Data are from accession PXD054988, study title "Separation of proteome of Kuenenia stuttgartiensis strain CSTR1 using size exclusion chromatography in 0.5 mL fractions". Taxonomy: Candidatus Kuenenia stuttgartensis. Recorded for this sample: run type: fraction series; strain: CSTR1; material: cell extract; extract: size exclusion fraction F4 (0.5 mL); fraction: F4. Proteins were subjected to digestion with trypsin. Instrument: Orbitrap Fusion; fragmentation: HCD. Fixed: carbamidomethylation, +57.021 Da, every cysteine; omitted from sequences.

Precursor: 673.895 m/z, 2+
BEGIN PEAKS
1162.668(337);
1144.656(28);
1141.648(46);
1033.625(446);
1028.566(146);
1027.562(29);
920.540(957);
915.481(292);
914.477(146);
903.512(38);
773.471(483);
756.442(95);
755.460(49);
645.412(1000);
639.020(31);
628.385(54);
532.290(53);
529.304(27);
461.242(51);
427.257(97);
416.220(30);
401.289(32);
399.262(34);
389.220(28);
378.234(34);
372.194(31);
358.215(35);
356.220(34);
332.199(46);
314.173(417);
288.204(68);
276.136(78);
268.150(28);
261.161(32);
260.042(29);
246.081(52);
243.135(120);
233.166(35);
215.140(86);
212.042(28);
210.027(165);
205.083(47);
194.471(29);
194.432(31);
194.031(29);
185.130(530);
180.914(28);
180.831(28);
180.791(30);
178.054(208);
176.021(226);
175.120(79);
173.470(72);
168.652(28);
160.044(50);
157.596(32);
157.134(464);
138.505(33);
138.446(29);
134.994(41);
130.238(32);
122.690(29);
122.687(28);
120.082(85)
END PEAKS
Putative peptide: ALELFQPFIIR (prob. 99%)
Mods: none; Elemental formula: C66H103N15O15; Calculated monoisotopic mass: 1345.7758 Da; Backbone bonds with an ion: 8 of 10; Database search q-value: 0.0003; Taxon: Kuenenia stuttgartiensis; Neutral mass: 1345.775 Da; Residues whose order the peaks leave open: A1-L2, P7-F8
Marked peaks: 120.08 = imm F; 157.13 = a2; 175.12 = y1; 185.13 = b2; 215.14 = LE-CO internal; 233.17 = LF-CO internal; 243.14 = LE internal; 261.16 = LF internal; 276.14 = FQ internal; 288.20 = y2; 314.17 = b3; 356.22 = LEL internal; 358.22 = PFI internal; 389.22 = LFQ internal; 399.26 = a4; 401.29 = y3; 427.26 = b4; 628.39 = y5-NH3; 645.41 = y5; 756.44 = y6-NH3; 773.47 = y6; 903.51 = y7-NH3; 920.54 = y7; 1033.63 = y8; 1144.66 = y9-H2O; 1162.67 = y9